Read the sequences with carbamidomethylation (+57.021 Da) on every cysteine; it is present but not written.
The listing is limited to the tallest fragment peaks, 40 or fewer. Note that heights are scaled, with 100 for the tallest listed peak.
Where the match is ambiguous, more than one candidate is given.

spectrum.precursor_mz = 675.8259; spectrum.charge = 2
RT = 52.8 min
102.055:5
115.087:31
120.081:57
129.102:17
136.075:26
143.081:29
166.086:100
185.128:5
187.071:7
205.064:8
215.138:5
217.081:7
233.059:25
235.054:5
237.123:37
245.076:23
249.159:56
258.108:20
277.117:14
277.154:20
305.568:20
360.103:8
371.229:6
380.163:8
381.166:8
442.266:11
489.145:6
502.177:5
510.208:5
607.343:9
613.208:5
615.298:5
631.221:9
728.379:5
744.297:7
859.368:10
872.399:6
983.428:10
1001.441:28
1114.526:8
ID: AADEDELKEIAF
Conf.: 0.99
Competing matches: none
Precursor error: +1.6 ppm | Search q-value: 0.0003 | Peptide ends: one end was not made by the enzyme | Order not shown by the fragments: E4-D5
Ion assignments: y1+ at 166.09, imm(F) at 120.08, y2+ at 237.12, a2+ at 115.09, b2+ at 143.08, b9+ at 1001.44, int(DE) at 245.08, b3+ at 258.11, int(KEIA) at 442.27, b9-H2O+ at 983.43, y5+ at 607.34, b6+ at 631.22, b10+ at 1114.53, int(DED) at 360.10, b7+ at 744.30, int(DE-CO) at 217.08, int(AD) at 187.07, int(DEDE) at 489.15, int(ELK) at 371.23, b8+ at 872.40, imm(E) at 102.06, b5+ at 502.18, int(IA) at 185.13, b6-H2O+ at 613.21

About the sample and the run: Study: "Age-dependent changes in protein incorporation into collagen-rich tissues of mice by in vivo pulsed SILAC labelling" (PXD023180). The biological material was derived from Mus musculus. The sample: treatment: pulsed SILAC heavy lysine diet. The sample was digested using trypsin. Which fragmentation method? HCD.